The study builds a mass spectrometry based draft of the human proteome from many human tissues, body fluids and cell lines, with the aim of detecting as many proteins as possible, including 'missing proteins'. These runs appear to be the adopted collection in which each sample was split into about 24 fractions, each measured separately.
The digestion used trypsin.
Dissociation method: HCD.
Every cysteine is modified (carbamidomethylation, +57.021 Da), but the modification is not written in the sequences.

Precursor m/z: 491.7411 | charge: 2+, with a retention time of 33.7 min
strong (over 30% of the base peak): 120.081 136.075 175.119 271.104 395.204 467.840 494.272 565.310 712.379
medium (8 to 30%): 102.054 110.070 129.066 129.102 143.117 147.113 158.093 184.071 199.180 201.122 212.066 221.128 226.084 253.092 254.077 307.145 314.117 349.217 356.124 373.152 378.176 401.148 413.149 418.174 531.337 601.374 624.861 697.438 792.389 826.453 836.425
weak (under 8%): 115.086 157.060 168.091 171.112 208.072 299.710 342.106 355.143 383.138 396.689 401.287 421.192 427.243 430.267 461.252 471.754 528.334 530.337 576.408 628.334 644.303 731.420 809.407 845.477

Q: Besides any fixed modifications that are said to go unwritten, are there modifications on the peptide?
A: Yes, namely acetylation on the N-terminus.

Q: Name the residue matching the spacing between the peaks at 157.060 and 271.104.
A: A gap of 114.044 fits asparagine (N), residue mass 114.043.

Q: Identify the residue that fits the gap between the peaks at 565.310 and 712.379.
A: Between the peaks lies a gap of 147.069, matching phenylalanine (F), for which the residue mass is 147.068.

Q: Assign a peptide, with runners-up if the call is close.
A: (ac)-NNFAVGYR
P(correct): 99%
Alternative assignments: none

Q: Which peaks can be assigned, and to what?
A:
Imm-F 120.081
a1 129.066
Imm-Y 136.075
int. AV-CO 143.117
b1 157.060
y1-NH3 158.093
int. AV 171.112
y1 175.119
b2-H2O 253.092
b2-NH3 254.077
b2 271.104
y3-NH3 378.176
y3 395.204
b3-NH3 401.148
b3 418.174
y4 494.272
y5 565.310
y6 712.379

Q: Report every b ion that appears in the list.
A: b1, b2 and b3.

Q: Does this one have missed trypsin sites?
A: No.